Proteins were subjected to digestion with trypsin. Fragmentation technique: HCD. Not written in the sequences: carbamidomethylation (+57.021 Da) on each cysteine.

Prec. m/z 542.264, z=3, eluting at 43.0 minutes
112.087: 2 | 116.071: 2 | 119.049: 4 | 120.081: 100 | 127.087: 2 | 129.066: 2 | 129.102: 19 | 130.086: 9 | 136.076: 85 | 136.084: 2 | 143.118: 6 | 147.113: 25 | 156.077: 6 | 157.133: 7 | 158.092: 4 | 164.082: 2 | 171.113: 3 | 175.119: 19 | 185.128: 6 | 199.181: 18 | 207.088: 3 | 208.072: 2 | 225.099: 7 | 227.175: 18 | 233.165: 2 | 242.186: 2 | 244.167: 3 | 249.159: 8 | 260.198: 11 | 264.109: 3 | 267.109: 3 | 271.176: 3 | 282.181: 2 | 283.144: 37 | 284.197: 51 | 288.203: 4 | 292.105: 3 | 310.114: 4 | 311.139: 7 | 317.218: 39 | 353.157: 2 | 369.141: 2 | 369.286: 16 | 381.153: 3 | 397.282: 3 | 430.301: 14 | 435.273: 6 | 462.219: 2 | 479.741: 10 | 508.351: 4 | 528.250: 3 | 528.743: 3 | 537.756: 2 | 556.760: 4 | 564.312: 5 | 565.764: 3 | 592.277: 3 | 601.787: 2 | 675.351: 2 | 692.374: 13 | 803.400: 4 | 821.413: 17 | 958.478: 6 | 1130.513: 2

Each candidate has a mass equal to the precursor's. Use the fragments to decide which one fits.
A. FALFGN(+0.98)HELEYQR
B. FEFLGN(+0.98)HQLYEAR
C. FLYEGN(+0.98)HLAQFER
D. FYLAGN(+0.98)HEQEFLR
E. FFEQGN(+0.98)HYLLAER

Result: D, FYLAGN(+0.98)HEQEFLR. Matches among the b and y ions: 1 for A, 1 for B, 1 for C, 11 for D and 1 for E.

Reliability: 0.95
Annotated peaks: 175.119 = y1; 288.203 = y2; 435.273 = y3; 564.312 = y4; 692.374 = y5; 821.413 = y6; 958.478 = y7; 479.741 = y7++; 1130.513 = y9; 565.764 = y9++; 311.139 = b2; 158.092 = y1-NH3; 271.176 = y2-NH3; 675.351 = y5-NH3; 803.400 = y6-H2O; 528.250 = y8-H2O++; 528.743 = y8-NH3++; 556.760 = y9-H2O++; 592.277 = y10-H2O++; 283.144 = a2; 129.066 = internal AG; 157.133 = internal LA-CO; 185.128 = internal LA; 267.109 = internal HE; 310.114 = internal GN(+0.98)H; 381.153 = internal AGN(+0.98)H; 112.087 = Imm-R-NH3; 120.081 = Imm-F; 136.076 = Imm-Y